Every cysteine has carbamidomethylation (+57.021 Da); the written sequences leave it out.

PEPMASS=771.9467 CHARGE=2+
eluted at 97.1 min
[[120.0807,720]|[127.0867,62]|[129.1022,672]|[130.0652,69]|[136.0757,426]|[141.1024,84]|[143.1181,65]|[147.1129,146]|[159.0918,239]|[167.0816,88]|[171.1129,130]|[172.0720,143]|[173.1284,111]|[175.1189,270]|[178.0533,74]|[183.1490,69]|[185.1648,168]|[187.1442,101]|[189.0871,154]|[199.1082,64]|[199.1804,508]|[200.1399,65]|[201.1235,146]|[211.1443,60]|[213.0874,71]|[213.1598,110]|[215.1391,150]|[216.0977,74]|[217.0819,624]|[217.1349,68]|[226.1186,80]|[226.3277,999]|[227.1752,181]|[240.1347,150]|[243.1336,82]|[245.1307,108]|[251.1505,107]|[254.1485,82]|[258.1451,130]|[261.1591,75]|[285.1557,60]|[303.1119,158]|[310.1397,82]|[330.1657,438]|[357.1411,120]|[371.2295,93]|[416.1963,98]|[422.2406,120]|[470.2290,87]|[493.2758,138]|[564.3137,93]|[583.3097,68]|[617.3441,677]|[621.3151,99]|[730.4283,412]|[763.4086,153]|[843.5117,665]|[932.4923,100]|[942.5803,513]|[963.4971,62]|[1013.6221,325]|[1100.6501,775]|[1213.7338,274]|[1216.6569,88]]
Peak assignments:
175.1189 → y1
189.0871 → a2
217.0819 → b2
240.1347 → int(SAV-H2O)
258.1451 → int(SAV)
330.1657 → b3
371.2295 → int(LSAV)
583.3097 → b6-H2O
617.3441 → y5
730.4283 → y6
843.5117 → y7
942.5803 → y8
1013.6221 → y9
1100.6501 → y10
1213.7338 → y11
Sequence: SEILSAVLIPLTMR (confidence 99%)
Calculated mass: 1541.8851 Da
Precursor mass error: -4.1 ppm
Backbone bonds with an ion: 9 of 13
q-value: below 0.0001
Protein: Alpha-ketoglutarate-dependent dioxygenase FTO (Fto, Q2A121)
Residues the ladder does not order: S1-E2, P10-M13

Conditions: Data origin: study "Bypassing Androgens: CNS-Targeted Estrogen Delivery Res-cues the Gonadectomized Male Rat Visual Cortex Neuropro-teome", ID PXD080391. Source species: Rattus norvegicus. The sample: strain: Brown Norway; material: visual cortex; treatment: orchiectomy. Peptides were produced with trypsin as the protease. Measurements were performed with Orbitrap Exploris 480 as the instrument.